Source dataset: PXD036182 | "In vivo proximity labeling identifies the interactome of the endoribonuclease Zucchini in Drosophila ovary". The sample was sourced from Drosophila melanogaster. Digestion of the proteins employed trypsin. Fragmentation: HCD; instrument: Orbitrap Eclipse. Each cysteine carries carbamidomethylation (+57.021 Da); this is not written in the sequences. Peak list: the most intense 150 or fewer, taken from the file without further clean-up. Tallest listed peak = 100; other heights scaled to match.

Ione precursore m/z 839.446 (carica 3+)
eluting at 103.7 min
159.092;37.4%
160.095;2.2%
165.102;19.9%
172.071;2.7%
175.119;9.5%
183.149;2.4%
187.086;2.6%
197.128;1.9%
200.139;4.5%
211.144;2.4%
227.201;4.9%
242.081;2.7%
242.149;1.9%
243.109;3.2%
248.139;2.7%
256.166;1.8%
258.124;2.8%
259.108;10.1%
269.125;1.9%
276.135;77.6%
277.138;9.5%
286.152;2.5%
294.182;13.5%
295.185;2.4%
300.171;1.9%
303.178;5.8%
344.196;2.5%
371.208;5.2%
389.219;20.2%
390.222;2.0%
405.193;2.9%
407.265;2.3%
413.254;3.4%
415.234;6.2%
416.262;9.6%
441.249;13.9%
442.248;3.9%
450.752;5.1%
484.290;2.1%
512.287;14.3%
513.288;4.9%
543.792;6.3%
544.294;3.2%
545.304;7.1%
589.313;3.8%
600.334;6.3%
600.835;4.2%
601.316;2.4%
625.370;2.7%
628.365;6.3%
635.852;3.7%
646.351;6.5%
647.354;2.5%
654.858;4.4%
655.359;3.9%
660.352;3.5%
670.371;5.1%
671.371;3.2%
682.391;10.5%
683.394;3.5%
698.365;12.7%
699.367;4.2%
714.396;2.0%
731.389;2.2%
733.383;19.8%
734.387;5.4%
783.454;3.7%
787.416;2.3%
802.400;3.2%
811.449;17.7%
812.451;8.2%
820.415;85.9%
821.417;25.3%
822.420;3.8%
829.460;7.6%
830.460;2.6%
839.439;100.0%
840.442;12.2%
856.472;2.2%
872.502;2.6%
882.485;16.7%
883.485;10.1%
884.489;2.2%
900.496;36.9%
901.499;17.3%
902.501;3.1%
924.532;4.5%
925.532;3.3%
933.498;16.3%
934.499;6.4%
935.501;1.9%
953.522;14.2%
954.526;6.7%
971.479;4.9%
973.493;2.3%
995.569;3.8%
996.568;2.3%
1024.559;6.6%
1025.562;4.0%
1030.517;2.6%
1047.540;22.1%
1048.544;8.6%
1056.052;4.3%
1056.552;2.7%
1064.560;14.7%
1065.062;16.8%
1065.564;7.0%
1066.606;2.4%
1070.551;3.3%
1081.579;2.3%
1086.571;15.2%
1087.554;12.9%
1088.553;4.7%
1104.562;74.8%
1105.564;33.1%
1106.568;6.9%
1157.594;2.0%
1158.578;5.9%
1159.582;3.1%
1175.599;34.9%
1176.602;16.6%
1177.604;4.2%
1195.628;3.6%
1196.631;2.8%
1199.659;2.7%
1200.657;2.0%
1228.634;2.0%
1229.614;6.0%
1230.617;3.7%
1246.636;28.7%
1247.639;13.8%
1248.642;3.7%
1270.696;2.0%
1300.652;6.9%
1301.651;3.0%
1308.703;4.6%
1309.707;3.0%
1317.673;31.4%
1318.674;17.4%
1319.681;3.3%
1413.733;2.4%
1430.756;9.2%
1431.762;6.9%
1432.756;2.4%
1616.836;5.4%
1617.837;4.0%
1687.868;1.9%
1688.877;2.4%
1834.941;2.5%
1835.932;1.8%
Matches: {"FQLPPVFAWLAAAGNISSTELQR": 0.99}
Mods: none
Elemental formula: C117H178N30O32
Explained intensity: 77%
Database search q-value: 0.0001
Residues the ladder does not order: F1-Q2, P4-V6
Fragment assignments:
| m/z | ion |
|---|---|
| 159.092 | W immonium |
| 160.095 | W immonium isotope |
| 172.071 | internal GN |
| 175.119 | y1 |
| 183.149 | internal LP-CO |
| 197.128 | internal PV |
| 211.144 | internal LP |
| 242.149 | internal QL |
| 243.109 | internal AGN |
| 248.139 | a2 |
| 256.166 | internal LAA |
| 258.124 | b2-H2O |
| 259.108 | b2-NH3 |
| 276.135 | b2 |
| 277.138 | b2 isotope |
| 286.152 | y2-NH3 |
| 294.182 | internal PPV |
| 295.185 | internal PPV isotope |
| 300.171 | internal WL |
| 303.178 | y2 |
| 344.196 | internal PVF |
| 371.208 | b3-H2O |
| 389.219 | b3 |
| 390.222 | b3 isotope |
| 405.193 | internal FAW |
| 407.265 | internal LPPV |
| 415.234 | internal PVFA |
| 416.262 | y3 |
| 441.249 | internal PPVF |
| 442.248 | internal PPVF isotope |
| 512.287 | internal PPVFA |
| 513.288 | internal PPVFA isotope |
| 545.304 | y4 |
| 601.316 | internal PVFAW |
| 646.351 | y5 |
| 647.354 | y5 isotope |
| 682.391 | b6 |
| 683.394 | b6 isotope |
| 698.365 | internal PPVFAW |
| 699.367 | internal PPVFAW isotope |
| 714.396 | internal PVFAWL |
| 733.383 | y6 |
| 734.387 | y6 isotope |
| 802.400 | y7-H2O |
| 811.449 | b7-H2O |
| 812.451 | b7-H2O isotope |
| 820.415 | y7 |
| 821.417 | y7 isotope |
| 822.420 | y7 2nd isotope |
| 829.460 | b7 |
| 830.460 | b7 isotope |
| 872.502 | a8 |
| 882.485 | b8-H2O |
| 883.485 | b8-H2O isotope |
| 884.489 | b8-H2O 2nd isotope |
| 900.496 | b8 |
| 901.499 | b8 isotope |
| 902.501 | b8 2nd isotope |
| 933.498 | y8 |
| 934.499 | y8 isotope |
| 935.501 | y8 2nd isotope |
| 1030.517 | y9-NH3 |
| 1047.540 | y9 |
| 1048.544 | y9 isotope |
| 1056.052 | y20-NH3 2+ |
| 1056.552 | y20-NH3 2+ isotope |
| 1064.560 | y20 2+ |
| 1065.062 | y20 2+ isotope |
| 1065.564 | y20 2+ 2nd isotope |
| 1086.571 | b9 |
| 1104.562 | y10 |
| 1105.564 | y10 isotope |
| 1106.568 | y10 2nd isotope |
| 1157.594 | y11-H2O |
| 1158.578 | y11-NH3 |
| 1159.582 | y11-NH3 isotope |
| 1175.599 | y11 |
| 1176.602 | y11 isotope |
| 1177.604 | y11 2nd isotope |
| 1199.659 | b10 |
| 1200.657 | b10 isotope |
| 1228.634 | y12-H2O |
| 1229.614 | y12-NH3 |
| 1230.617 | y12-NH3 isotope |
| 1246.636 | y12 |
| 1247.639 | y12 isotope |
| 1248.642 | y12 2nd isotope |
| 1270.696 | b11 |
| 1300.652 | y13-NH3 |
| 1301.651 | y13-NH3 isotope |
| 1317.673 | y13 |
| 1318.674 | y13 isotope |
| 1319.681 | y13 2nd isotope |
| 1413.733 | y14-NH3 |
| 1430.756 | y14 |
| 1431.762 | y14 isotope |
| 1432.756 | y14 2nd isotope |
| 1616.836 | y15 |
| 1617.837 | y15 isotope |
| 1687.868 | y16 |
| 1688.877 | y16 isotope |
| 1834.941 | y17 |
| 1835.932 | y17 isotope |